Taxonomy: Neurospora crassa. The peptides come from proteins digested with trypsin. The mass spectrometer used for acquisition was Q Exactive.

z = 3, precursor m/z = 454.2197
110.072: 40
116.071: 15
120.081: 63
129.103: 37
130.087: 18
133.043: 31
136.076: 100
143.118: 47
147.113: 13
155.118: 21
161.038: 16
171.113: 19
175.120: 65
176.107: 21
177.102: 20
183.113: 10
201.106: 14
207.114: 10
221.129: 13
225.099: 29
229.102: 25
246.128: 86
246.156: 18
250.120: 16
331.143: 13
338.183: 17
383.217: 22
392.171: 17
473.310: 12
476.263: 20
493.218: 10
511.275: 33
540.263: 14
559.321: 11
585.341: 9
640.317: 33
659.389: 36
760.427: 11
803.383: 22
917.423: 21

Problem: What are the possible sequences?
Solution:
#1 C[Carbamidomethyl]LGLNYEQHAR	high

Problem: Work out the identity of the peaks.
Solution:
175.120 → y1+
246.156 → y2+
383.217 → y3+
511.275 → y4+
640.317 → y5+
803.383 → y6+
917.423 → y7+
331.143 → b3+
540.263 → b5-H2O+
133.043 → a1+
246.128 → a2+
143.118 → internal-LG-CO
171.113 → internal-LG
110.072 → imm(H)
136.076 → imm(Y)

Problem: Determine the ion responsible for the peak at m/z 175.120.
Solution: The peak at m/z 175.120 is the ion y1+, which here means the last residue (R), charge 1+.

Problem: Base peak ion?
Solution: Peak at m/z 136.076, assigned imm(Y): the immonium ion of tyrosine.

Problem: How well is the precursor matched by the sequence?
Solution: The computed m/z is 454.2191; the error is therefore +1.4 ppm.

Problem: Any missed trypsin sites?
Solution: No missed cleavages.